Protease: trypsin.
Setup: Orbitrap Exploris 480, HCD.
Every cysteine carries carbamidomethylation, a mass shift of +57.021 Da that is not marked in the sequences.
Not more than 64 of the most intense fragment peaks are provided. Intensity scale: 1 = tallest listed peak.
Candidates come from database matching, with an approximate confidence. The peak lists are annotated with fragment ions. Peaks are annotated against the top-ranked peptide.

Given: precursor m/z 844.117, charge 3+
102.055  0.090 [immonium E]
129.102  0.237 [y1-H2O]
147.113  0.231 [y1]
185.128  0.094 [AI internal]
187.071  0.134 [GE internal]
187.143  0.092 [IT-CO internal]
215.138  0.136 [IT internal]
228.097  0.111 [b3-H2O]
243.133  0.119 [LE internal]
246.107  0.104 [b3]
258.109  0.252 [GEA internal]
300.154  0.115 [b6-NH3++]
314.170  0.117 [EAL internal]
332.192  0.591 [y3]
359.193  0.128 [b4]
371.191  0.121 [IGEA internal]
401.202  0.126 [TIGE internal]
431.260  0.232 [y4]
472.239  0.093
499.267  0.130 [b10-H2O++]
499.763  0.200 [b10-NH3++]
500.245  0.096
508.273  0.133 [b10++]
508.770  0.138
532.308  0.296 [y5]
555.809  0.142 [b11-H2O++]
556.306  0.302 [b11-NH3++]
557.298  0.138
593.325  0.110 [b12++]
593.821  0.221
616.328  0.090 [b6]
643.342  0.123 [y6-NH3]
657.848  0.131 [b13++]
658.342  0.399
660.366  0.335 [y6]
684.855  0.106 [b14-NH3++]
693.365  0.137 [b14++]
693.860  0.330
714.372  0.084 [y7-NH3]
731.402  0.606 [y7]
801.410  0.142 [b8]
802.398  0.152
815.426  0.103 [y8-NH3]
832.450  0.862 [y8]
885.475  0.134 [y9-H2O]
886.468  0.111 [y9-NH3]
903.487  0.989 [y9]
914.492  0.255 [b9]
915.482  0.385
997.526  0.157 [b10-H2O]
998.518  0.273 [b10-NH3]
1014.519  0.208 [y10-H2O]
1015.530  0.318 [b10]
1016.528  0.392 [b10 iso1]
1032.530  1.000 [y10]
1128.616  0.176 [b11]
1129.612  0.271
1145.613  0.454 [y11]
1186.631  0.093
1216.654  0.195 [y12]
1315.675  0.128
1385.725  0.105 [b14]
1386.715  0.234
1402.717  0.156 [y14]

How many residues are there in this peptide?
25 residues.

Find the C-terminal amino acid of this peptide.
That is lysine (K).

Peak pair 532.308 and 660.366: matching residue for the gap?
Spacing 128.058 -> glutamine (Q), residue mass 128.059.

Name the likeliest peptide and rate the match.
* SSAIKENAITIGEALEATAQTVGQK	99%

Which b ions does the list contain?
b3, b4, b6, b8, b9, b10, b11, b12, b13 and b14.